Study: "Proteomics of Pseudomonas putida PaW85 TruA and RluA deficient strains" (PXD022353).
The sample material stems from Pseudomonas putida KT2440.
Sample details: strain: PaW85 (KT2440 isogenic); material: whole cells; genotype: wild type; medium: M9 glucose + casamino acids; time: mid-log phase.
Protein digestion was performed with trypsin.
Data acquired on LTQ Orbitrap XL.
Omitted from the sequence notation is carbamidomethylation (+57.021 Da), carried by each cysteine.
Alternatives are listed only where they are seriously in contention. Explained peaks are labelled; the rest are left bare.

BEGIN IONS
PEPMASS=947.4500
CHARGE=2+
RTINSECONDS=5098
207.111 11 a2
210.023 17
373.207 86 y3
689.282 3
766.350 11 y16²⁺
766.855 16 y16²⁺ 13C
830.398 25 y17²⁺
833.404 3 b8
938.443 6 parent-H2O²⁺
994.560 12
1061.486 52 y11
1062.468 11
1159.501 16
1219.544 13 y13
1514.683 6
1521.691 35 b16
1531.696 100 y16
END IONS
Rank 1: SFKPNTGTPASGGGFDPEK
Confidence: highly likely
Explained intensity: 85%; Cleavages seen: 5 of 18; Source protein: Metal-pseudopaline receptor CntO (PP_3155, Q88I46); Protein positions: 495-513; Observed mass: 1892.885 Da; Order taken from the database: S1-F2, P4-T6, G7-T8, P9-D16, P17-K19